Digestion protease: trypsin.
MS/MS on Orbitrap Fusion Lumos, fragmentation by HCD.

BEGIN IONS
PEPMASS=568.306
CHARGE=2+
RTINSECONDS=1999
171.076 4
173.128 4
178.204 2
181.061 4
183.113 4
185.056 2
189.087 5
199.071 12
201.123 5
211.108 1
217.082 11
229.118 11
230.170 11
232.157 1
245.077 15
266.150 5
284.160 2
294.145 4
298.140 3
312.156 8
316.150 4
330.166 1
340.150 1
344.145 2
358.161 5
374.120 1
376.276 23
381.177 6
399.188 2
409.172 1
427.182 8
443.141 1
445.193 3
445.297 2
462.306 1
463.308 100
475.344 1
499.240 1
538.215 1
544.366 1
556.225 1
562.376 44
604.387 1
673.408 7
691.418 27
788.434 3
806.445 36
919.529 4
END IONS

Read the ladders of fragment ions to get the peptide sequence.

Precursor m/z 568.306 at 2+ works out to 1134.597 Da neutral mass.

y ions read from the C-terminal end; the starting point is water plus a proton (19.018):
y1 376.276: +357.258 = K(+229.16)
y2 463.308: +87.032 = S
y3 562.376: +99.068 = V
y4 691.418: +129.042 = E
y5 806.445: +115.027 = D
y6 919.529: +113.084 = L/I
MH+ minus the last y ion: 216.08 = a mass that would fit D + T, or E + S

From the N-terminus, the b series, with one proton (1.007) as its origin:
b2 217.082: +216.075 = a mass that would fit D + T, or E + S
b3 330.166: +113.084 = L/I
b4 445.193: +115.027 = D

Result: [216.075 Da]LDEVSK[TMT6plex], incomplete where a mass is shown. Read L as L or I.

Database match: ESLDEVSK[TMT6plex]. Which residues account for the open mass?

216.075 Da is ES, whose residues add up to 216.075.
Total: 1134.597 Da calculated, 1134.597 Da from the precursor.

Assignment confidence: 99%
Interpreted peaks:
ion	m/z
y1	376.276
y2	463.308
y3	562.376
y4	691.418
y5	806.445
y6	919.529
b2	217.082
b3	330.166
b4	445.193
y2-H2O	445.297
y3-H2O	544.366
y4-H2O	673.408
y5-H2O	788.434
b2-H2O	199.071
b3-H2O	312.156
b4-H2O	427.182
b5-H2O	556.225
a2	189.087
internal SL-CO	173.128
internal SL-H2O	183.113
internal SL	201.123
internal LD	229.118
internal DE	245.077
internal SLD-H2O	298.140
internal SLD	316.150
internal LDE-H2O	340.150
internal DEV	344.145
internal LDE	358.161
intact tag	230.170